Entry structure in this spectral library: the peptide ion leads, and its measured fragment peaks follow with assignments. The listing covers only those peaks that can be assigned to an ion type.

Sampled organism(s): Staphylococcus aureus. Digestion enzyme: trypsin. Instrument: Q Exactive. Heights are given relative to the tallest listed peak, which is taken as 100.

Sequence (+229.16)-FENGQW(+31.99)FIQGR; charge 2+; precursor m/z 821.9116
101.071 9 imm. Q
112.087 9 imm. R-NH3
120.081 29 imm. F
158.093 14 y1-NH3
175.119 29 y1
230.170 100 whole tag
232.140 11 y2
343.173 9 y3-NH3
349.244 22 a1
360.198 13 y3
377.239 29 b1
473.284 9 y4
478.287 12 a2
506.282 32 b2
620.323 12 b3
677.345 11 b4
777.409 8 a5
805.404 28 b5
812.902 7 precursor-H2O^2+
995.477 10 a6
1023.477 52 b6
1120.517 7 y9-NH3
1137.544 32 y9
1142.547 17 a7
1170.542 32 b7
1266.586 31 y10
1283.624 13 b8
Conf.: probable, 90%

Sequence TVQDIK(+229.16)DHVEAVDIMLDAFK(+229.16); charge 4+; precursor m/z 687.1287
104.053 20 imm. M
110.072 3 imm. H
120.081 14 imm. F
173.128 10 a2
201.123 8 b2
217.137 6 int(IM-CO)
229.118 9 int(DI)
230.170 10 whole tag
245.132 3 int(IM)
300.155 3 int(VEA)
360.158 5 int(DIM)
376.275 47 y1
444.208 3 b4
523.343 59 y2
594.380 31 y3
709.407 38 y4
822.492 11 y5
914.550 4 b6
1029.577 6 b7
1138.641 9 a8
1166.635 17 b8
1265.703 17 b9
1394.746 25 b10
1437.786 3 a11
1465.783 27 b11
1536.856 3 a12
1564.851 15 b12
1661.868 5 b13-H2O
1679.877 100 b13
1764.966 4 a14
1792.961 17 b14
1924.002 4 b15
Conf.: confident, 99%

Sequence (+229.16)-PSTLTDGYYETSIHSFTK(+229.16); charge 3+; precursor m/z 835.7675
102.055 7 imm. E
110.072 84 imm. H
136.076 100 imm. Y
225.098 12 int(HS)
230.170 77 whole tag
293.113 13 int(YE)
376.276 39 y1
477.324 32 y2
624.392 45 y3
628.387 18 b4
711.424 96 y4
729.435 9 b5
830.096 9 precursor-NH3^3+
830.472 19 y5-H2O
848.483 81 y5
901.482 53 b7
961.569 8 y6
1036.551 13 a8
1048.604 10 y7
1064.546 67 b8
1149.649 9 y8
1227.613 19 b9
1356.652 14 b10
1526.724 12 b12-H2O
1544.732 7 b12
Conf.: confident, 99%

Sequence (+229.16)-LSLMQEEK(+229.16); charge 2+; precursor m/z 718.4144
230.170 100 whole tag
315.259 25 a1
343.254 33 b1
376.276 34 y1
402.291 5 a2
412.275 4 b2-H2O
430.286 37 b2
505.318 23 y2
515.375 11 a3
525.360 5 b3-H2O
543.370 31 b3
616.348 3 y3-H2O
634.360 19 y3
646.416 4 a4
674.410 24 b4
744.407 4 y4-H2O
762.419 20 y4
774.473 5 a5
802.469 19 b5
893.460 27 y5
903.517 5 a6
931.512 18 b6
1006.544 13 y6
1032.559 3 a7
1060.553 14 b7
1075.564 3 y7-H2O
1093.575 37 y7
Conf.: confident, 99%